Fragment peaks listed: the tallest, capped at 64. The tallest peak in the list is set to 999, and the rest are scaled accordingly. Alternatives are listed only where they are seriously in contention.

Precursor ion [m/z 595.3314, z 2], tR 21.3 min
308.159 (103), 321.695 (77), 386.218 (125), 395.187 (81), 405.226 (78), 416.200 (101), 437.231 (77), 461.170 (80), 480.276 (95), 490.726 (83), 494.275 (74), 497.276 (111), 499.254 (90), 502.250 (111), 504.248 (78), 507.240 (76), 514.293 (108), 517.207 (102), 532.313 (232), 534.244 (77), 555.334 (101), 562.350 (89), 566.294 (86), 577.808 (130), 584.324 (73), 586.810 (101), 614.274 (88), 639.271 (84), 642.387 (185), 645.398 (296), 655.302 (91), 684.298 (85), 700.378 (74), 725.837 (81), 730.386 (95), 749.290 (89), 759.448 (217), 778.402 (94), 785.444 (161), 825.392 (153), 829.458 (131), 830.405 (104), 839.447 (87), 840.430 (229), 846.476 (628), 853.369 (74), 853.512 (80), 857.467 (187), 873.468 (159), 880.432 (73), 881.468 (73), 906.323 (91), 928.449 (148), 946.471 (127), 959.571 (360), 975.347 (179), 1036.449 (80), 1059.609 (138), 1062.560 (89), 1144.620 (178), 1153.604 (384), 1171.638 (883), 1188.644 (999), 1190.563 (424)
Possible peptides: {"ETISNLKAKW": "almost certain, 99%"}
Share of listed intensity explained: 26%
Cleavages seen: 6 of 9
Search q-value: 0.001
Measured neutral mass: 1188.648 Da
Ion assignments:
m/z 386.218: y3-18
m/z 480.276: y8(2+)
m/z 532.313: y4
m/z 586.810: precursor-17(2+)
m/z 645.398: y5
m/z 759.448: y6
m/z 829.458: y7-17
m/z 839.447: b8-18
m/z 840.430: b8-17
m/z 846.476: y7
m/z 857.467: b8
m/z 959.571: y8

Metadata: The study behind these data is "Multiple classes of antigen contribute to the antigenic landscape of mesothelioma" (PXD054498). In terms of species, the sample is from Homo sapiens. The sample: material: pleural effusion cells; clinical group: epithelioid malignant pleural mesothelioma; extract: HLA class I peptides (W6/32 immunoprecipitation). Protease digestion: not performed. The spectra were recorded on Bruker Daltonics timsTOF series.